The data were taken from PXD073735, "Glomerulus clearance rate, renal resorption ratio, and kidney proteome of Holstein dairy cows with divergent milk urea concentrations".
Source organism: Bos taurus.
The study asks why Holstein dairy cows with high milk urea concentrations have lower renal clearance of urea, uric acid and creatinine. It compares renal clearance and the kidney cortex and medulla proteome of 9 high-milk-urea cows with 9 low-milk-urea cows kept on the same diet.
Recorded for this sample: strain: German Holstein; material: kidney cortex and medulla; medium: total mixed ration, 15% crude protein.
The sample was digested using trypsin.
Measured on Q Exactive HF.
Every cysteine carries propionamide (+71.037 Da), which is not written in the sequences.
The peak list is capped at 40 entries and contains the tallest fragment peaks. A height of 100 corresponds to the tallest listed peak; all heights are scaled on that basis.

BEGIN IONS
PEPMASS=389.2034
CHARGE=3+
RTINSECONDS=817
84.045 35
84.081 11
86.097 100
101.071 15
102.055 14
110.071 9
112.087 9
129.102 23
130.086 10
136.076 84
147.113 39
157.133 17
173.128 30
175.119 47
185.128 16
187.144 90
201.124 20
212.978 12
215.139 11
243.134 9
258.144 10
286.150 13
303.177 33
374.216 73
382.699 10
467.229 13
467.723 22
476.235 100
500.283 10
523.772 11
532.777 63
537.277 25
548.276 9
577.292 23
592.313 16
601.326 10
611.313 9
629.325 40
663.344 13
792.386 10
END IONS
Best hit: TIREEYAQR
Estimated probability: 0.99
Calculated mass: 1164.5887 Da | Precursor error: -0.3 ppm | Intensity explained: 75% | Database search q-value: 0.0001 | Neutral mass: 1164.588 Da | Order not shown by the fragments: R3-E4
Peaks accounted for:
84.045	immonium E-H2O
86.097	immonium L/I
101.071	immonium Q
102.055	immonium E
112.087	immonium R-NH3
136.076	immonium Y
175.119	y1
187.144	a2
215.139	b2
286.150	y2-NH3
303.177	y2
374.216	y3
467.229	y7-H2O++
467.723	y7-NH3++
476.235	y7++
500.283	b4
523.772	y8-H2O++
532.777	y8++
537.277	y4
601.326	a5
611.313	b5-H2O
629.325	b5
792.386	b6